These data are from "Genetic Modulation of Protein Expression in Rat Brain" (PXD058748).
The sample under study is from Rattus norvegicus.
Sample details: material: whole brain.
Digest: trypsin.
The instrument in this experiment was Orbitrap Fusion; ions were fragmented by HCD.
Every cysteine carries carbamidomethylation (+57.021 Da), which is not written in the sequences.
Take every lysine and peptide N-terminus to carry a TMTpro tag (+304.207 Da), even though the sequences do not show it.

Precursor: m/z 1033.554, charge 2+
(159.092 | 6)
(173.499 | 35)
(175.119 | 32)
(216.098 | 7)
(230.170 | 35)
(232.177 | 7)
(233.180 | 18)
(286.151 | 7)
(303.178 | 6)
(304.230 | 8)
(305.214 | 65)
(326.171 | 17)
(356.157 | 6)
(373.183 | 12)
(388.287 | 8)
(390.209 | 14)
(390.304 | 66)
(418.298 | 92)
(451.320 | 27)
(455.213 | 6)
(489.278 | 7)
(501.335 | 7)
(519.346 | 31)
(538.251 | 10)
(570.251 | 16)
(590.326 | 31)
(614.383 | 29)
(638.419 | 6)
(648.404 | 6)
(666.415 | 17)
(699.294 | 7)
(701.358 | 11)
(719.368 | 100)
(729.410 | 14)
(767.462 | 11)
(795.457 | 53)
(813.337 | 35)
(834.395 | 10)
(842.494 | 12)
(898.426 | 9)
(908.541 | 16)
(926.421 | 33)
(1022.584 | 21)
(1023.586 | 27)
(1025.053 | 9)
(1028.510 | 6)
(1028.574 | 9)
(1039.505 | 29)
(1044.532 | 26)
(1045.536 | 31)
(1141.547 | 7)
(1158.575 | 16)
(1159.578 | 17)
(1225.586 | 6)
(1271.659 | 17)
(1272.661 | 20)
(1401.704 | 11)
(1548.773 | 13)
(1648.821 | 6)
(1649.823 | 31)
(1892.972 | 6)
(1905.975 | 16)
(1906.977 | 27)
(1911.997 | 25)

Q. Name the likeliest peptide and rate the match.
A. {"ITFEINPLDETVSQR": "99%"}

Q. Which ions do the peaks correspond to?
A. 175.119 = y1+; 303.178 = y2+; 390.209 = y3+; 489.278 = y4+; 590.326 = y5+; 719.368 = y6+; 834.395 = y7+; 1044.532 = y9+; 1158.575 = y10+; 1271.659 = y11+; 1648.821 = y14+; 418.298 = b1+; 519.346 = b2+; 666.415 = b3+; 795.457 = b4+; 908.541 = b5+; 1022.584 = b6+; 286.151 = y2-NH3+; 373.183 = y3-NH3+; 701.358 = y6-H2O+; 1141.547 = y10-NH3+; 501.335 = b2-H2O+; 648.404 = b3-H2O+; 390.304 = a1+; 638.419 = a3+; 767.462 = a4+; 1025.053 = precursor-NH3++; 216.098 = SQ internal; 326.171 = PLD internal; 455.213 = PLDE internal; 305.214 = intact tag; 1045.536 = y9+ M+1; 1159.578 = y10+ M+1; 1272.661 = y11+ M+1

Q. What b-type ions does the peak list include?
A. b1, b2, b3, b4, b5 and b6.

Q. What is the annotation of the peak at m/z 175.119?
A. For m/z 175.119, the assignment is y1+: the last residue (R), charge 1+.

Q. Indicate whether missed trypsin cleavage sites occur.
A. It has none.

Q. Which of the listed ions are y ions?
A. y1, y2, y3, y4, y5, y6, y7, y9, y10, y11 and y14.